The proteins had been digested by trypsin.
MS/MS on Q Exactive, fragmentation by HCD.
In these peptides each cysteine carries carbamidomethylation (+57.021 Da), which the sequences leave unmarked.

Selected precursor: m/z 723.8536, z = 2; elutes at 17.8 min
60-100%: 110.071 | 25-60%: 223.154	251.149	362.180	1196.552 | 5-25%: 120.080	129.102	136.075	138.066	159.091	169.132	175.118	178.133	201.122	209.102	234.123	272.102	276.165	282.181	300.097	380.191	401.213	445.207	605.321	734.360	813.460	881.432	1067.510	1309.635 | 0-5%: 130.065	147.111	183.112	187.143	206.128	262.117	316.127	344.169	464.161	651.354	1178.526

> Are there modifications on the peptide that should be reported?
Nope.

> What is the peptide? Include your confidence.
{"HLEWFEVTETR": 0.99}

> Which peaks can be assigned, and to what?
y1 = 175.12, y2 = 276.17, y5 = 605.32, y6 = 734.36, y7 = 881.43, y8 = 1067.51, y9 = 1196.55, y10 = 1309.64, b2 = 251.15, b3 = 380.19, b3-18 = 362.18, a2 = 223.15, int. VT-18 = 183.11, int. VT = 201.12, int. EW = 316.13, imm H = 110.07, imm F = 120.08, imm W = 159.09

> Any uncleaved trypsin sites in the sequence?
No, none.

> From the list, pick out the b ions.
b2 and b3.